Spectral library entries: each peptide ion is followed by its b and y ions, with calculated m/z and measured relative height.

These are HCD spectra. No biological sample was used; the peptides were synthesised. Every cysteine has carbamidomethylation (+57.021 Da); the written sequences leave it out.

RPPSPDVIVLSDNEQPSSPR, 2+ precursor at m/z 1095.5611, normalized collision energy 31
650.326, 999 b6; 914.433, 779 y8; 1276.690, 549 b12; 1540.797, 519 y14; 671.347, 430 y6; 1017.511, 400 y19 2+; 254.161, 260 b2; 1519.775, 220 b14
543.289, 180 y5; 272.172, 170 y2; 1647.834, 150 b15; 438.246, 110 b4; 175.119, 100 y1; 1936.961, 90 y18; 961.547, 80 b9; 1229.576, 60 y11
749.394, 50 b7; 1328.644, 50 y12; 1752.876, 50 y16; 1918.950, 50 b18; 359.204, 40 y3; 862.478, 40 b8

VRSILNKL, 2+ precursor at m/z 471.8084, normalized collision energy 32
683.420, 999 b6; 569.377, 989 b5; 456.293, 509 b4; 260.197, 230 y2; 811.515, 170 b7; 132.102, 80 y1; 343.209, 70 b3; 256.177, 60 b2
374.240, 50 y3; 406.261, 30 b7 2+; 687.440, 20 y6; 422.274, 10 y7 2+; 487.324, 10 y4

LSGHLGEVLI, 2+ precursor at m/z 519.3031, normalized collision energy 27
793.420, 999 b8; 906.504, 400 b9; 132.102, 350 y1; 245.186, 210 y2; 694.352, 210 b7; 508.288, 70 b5; 397.214, 60 b8 2+; 395.204, 40 b4
837.483, 30 y8; 201.123, 20 b2; 453.756, 20 b9 2+; 565.309, 20 b6; 924.515, 20 y9

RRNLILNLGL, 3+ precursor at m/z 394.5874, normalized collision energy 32
440.777, 999 b7 2+; 132.102, 180 y1; 383.756, 160 b6 2+; 525.830, 110 b9 2+; 189.123, 100 y2; 327.214, 90 b5 2+; 880.548, 60 b7; 497.319, 50 b8 2+
270.672, 40 b4 2+; 214.130, 20 b3 2+; 653.421, 20 b5; 766.505, 20 b6